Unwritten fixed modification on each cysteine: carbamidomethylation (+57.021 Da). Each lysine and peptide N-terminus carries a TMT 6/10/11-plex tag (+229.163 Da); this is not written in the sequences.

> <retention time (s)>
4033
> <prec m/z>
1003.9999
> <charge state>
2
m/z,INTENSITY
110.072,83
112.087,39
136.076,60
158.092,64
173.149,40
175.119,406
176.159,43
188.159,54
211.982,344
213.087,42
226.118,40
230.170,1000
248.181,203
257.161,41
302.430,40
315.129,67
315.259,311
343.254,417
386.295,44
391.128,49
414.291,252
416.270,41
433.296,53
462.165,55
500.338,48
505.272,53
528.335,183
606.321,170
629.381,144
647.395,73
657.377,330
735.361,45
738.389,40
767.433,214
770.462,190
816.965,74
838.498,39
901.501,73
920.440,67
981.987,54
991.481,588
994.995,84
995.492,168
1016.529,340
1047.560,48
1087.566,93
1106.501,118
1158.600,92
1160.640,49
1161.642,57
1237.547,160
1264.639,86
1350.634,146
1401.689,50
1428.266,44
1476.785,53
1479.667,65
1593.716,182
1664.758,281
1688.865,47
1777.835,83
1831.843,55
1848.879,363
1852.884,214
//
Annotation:
m/z 175.119: y1
m/z 505.272: y5
m/z 606.321: y6
m/z 735.361: y7
m/z 920.440: y9
m/z 991.481: y10
m/z 1106.501: y11
m/z 1237.547: y12
m/z 1350.634: y13
m/z 1479.667: y14
m/z 1593.716: y15
m/z 1664.758: y16
m/z 343.254: b1
m/z 414.291: b2
m/z 528.335: b3
m/z 657.377: b4
m/z 770.462: b5
m/z 901.501: b6
m/z 1016.529: b7
m/z 1087.566: b8
m/z 1158.600: b9
m/z 1401.689: b11
m/z 158.092: y1-NH3
m/z 257.161: y2-NH3
m/z 315.259: a1
m/z 386.295: a2
m/z 500.338: a3
m/z 629.381: a4
m/z 994.995: prec-H2O++
m/z 995.492: prec-NH3++
m/z 315.129: internal ANE
m/z 112.087: R-NH3 immonium
m/z 230.170: tag ion
Top candidate: LANELMDAANETGSSVR, 99%
Elemental formula: C79[13C]4H140N23[15N]O31S; Error: -4.4 ppm; Cleavages seen: 13 of 16; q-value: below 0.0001; Source protein: Small ribosomal subunit protein uS7 (rpsG, Q31PV3); Neutral mass: 2005.985 Da; Residues whose order the peaks leave open: G13-V16

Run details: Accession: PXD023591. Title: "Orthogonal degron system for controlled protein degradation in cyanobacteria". The origin of the sample is Synechococcus elongatus PCC 7942 = FACHB-805. Conditions of this sample: strain: PCC 7942; method: TMT labelling, nanoLC-MS/MS Q Exactive HF-X, HCD DDA; mixed conditions: uninduced, 2 h induced, 4 h induced degron system (3 replicates each). enzyme=trypsin.